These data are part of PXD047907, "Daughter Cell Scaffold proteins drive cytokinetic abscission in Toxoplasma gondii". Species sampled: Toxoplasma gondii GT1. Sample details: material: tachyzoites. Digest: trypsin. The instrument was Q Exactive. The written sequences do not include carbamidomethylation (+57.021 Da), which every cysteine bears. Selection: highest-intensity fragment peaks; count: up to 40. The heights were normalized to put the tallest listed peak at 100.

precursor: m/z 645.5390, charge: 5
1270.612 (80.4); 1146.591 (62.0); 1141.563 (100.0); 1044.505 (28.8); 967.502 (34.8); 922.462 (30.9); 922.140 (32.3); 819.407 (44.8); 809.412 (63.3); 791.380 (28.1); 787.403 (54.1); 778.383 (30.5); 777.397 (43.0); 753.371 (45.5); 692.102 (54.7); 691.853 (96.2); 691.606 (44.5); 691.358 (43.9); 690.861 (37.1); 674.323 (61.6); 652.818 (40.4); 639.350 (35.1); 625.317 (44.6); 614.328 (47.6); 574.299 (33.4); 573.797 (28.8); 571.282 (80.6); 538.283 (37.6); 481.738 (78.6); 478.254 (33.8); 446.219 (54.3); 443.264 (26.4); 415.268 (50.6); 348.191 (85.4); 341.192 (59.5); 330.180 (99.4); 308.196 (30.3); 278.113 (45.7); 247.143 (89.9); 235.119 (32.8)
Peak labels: 341.192 (y3); 478.254 (y4); 625.317 (y5); 753.371 (y6); 967.502 (y8); 1270.612 (y11); 809.412 (y14^2); 819.407 (y22^3); 247.143 (b2); 348.191 (b3); 614.328 (b17^3); 330.180 (b3-18); 443.264 (b4-18); 308.196 (internal LPP); 639.350 (internal PPLPYA)
Ranked matches:
  VFTLPPLPYAHDALAPHISSETLQFHHGK [fairly confident]
Mods: none | Theoretical neutral mass: 3222.6615 Da | From protein: Superoxide dismutase (TGGT1_316310, A0A125YQN9) | Neutral mass: 3222.659 Da | Order taken from the database: V1-F2, L4-L7, P8-A15, P16-H17, S19-E21, T22-L23, H27-K29